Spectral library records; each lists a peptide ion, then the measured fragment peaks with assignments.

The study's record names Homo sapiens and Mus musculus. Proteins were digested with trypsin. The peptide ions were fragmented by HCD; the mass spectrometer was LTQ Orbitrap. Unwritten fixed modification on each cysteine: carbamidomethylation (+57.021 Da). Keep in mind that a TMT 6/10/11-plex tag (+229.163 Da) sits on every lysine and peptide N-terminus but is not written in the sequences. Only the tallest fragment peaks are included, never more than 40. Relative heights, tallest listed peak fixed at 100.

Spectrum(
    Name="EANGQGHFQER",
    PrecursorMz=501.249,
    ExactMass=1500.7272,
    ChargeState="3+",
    peaks=[(110.071,89,"Imm-H"),(120.081,13,"Imm-F"),(158.092,13,"y1-NH3"),(165.102,8),(167.093,18,"internal GH-CO"),(172.072,11,"internal NG"),(175.119,48,"y1"),(178.061,7),(195.088,23,"internal GH"),(230.170,21,"cleaved tag"),(257.139,9,"internal HF-CO"),(269.124,8),(276.134,12,"internal FQ"),(285.135,9,"internal HF"),(287.135,9,"y2-NH3"),(304.162,10,"y2"),(331.218,15,"a1"),(342.156,9,"internal GHF"),(358.677,16,"y5²⁺"),(359.213,45,"b1"),(402.255,13,"a2"),(412.240,16,"b2-H2O"),(415.193,9,"y3-NH3"),(430.250,50,"b2"),(432.220,29,"y3"),(439.720,10),(447.277,9),(516.298,10,"a3"),(544.293,43,"b3"),(562.261,7,"y4-NH3"),(573.319,9,"a4"),(579.288,100,"y4"),(601.314,41,"b4"),(618.340,23),(701.377,18,"a5"),(716.347,21,"y5"),(729.372,28,"b5"),(769.368,12,"b6-NH3"),(773.368,33,"y6"),(786.394,31,"b6")]
)
Confidence: 0.99

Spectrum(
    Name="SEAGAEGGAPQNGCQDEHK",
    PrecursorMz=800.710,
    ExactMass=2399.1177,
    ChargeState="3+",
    peaks=[(110.071,20,"Imm-H"),(115.086,15),(175.118,8),(178.348,40),(198.123,12,"internal PQ-CO"),(226.118,33,"internal PQ"),(230.170,97,"cleaved tag"),(244.092,8,"internal QD"),(257.170,12,"y2²⁺"),(317.202,19,"b1"),(323.173,8),(340.161,12,"internal PQN"),(367.228,12),(376.275,82,"y1"),(397.182,9,"internal PQNG"),(418.249,15,"a2"),(446.244,40,"b2"),(489.286,8,"a3"),(513.334,54,"y2"),(517.281,28,"b3"),(574.302,65,"b4"),(595.339,13),(617.344,24,"a5"),(624.365,15,"y3-H2O"),(635.309,12),(642.375,26,"y3"),(645.339,66,"b5"),(706.345,11),(746.387,12,"a6"),(757.401,18,"y4"),(774.380,35,"b6"),(831.402,34,"b7"),(860.427,15,"a8"),(888.423,100,"b8"),(921.434,8),(931.465,37,"a9"),(959.459,49,"b9"),(1102.510,8,"y7"),(1103.512,12),(1217.556,9)]
)
Confidence: 0.99

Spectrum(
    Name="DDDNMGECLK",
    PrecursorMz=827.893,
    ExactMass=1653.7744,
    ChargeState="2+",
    peaks=[(173.149,7),(176.159,7),(178.349,21),(186.152,8),(188.159,11),(230.170,100,"cleaved tag"),(230.176,10),(247.196,6),(273.212,13),(345.197,26,"b1"),(347.101,6,"internal GEC"),(376.276,42,"y1"),(388.239,12),(460.224,42,"b2"),(477.250,8),(489.359,17,"y2"),(503.266,12),(575.250,94,"b3"),(649.390,22,"y3"),(661.298,13,"a4"),(689.293,53,"b4"),(702.696,27),(703.031,34),(703.365,20),(778.430,6,"y4"),(792.338,23,"a5"),(820.333,19,"b5"),(835.453,23,"y5"),(877.353,25,"b6"),(966.492,10,"y6"),(978.402,20,"a7"),(1006.397,29,"b7"),(1075.418,9),(1080.536,11,"y7"),(1138.433,17,"a8"),(1166.426,15,"b8"),(1195.563,7,"y8"),(1496.657,7),(1497.651,10),(1500.654,6)]
)
Confidence: 0.99

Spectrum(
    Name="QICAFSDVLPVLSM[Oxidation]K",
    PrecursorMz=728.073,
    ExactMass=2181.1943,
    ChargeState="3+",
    peaks=[(120.081,60,"Imm-F"),(169.133,27),(178.345,9),(178.352,16),(197.128,26),(230.170,100,"cleaved tag"),(358.228,22,"b1"),(376.275,68,"y1"),(386.260,17),(429.266,9),(447.312,16),(459.313,12,"y2-CH4SO"),(471.313,15,"b2"),(499.343,30),(528.334,12),(544.293,28),(546.344,36,"y3-CH4SO"),(594.380,13),(600.391,20),(610.342,19,"y3"),(631.342,26,"b3"),(642.376,27),(646.411,21),(657.376,24),(659.428,26,"y4-CH4SO"),(700.404,12),(700.455,10),(702.379,50,"b4"),(703.432,13),(723.425,12,"y4"),(741.445,12),(831.490,15),(849.447,14,"b5"),(855.548,48,"y6-CH4SO"),(861.538,10),(862.540,12),(870.486,17),(919.547,17,"y6"),(1051.505,88,"b7"),(1150.574,18,"b8")]
)
Confidence: 0.99

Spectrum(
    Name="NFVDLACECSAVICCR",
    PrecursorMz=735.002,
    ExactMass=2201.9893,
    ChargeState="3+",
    peaks=[(110.071,4),(120.081,4,"Imm-F"),(133.043,22,"Imm-C(cam)"),(136.076,5),(158.092,4,"y1-NH3"),(175.119,13,"y1"),(178.064,5),(178.345,8),(178.352,8),(181.060,3),(199.071,4),(230.170,22,"cleaved tag"),(248.180,4),(258.144,3,"internal SAV"),(262.085,6,"internal CE-CO"),(290.080,11,"internal CE"),(301.096,4,"internal CSA-H2O"),(318.123,8,"y2-NH3"),(319.106,6,"internal CSA"),(321.068,4,"internal CC"),(335.149,6,"y2"),(344.213,12,"b1"),(359.102,5),(376.275,11),(463.286,6,"a2"),(478.153,10,"y3-NH3"),(491.281,21,"b2"),(495.179,17,"y3"),(590.349,13,"b3"),(608.263,21,"y4"),(705.375,100,"b4"),(707.331,16,"y5"),(778.368,11,"y6"),(818.459,32,"b5"),(865.399,13,"y7"),(889.496,26,"b6"),(958.517,8),(1025.429,10,"y8"),(1049.526,4,"b7"),(1154.472,5,"y9")]
)
Confidence: 0.99

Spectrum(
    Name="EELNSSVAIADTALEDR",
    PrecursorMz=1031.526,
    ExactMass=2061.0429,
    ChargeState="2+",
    peaks=[(158.092,10,"y1-NH3"),(175.119,79,"y1"),(178.348,21),(230.170,48,"cleaved tag"),(270.108,9),(273.119,12,"y2-NH3"),(290.145,35,"y2"),(331.217,27,"a1"),(359.212,45,"b1"),(427.216,8),(460.260,32,"a2"),(485.755,9),(488.255,75,"b2"),(573.344,13,"a3"),(601.339,27,"b3"),(603.308,11,"y5"),(660.329,12),(704.356,100,"y6"),(715.381,30,"b4"),(774.418,9,"a5"),(802.413,22,"b5"),(819.382,10,"y7"),(861.449,13,"a6"),(871.434,29,"b6-H2O"),(889.444,41,"b6"),(890.421,12,"y8"),(960.517,11,"a7"),(970.501,11,"b7-H2O"),(988.512,27,"b7"),(1003.503,8,"y9"),(1059.550,48,"b8"),(1074.540,18,"y10"),(1172.633,12,"b9"),(1260.638,10,"y12"),(1347.671,13,"y13"),(1358.694,9,"b11"),(1461.713,14,"y14"),(1574.796,10,"y15"),(1904.915,11),(1907.923,11)]
)
Confidence: 0.99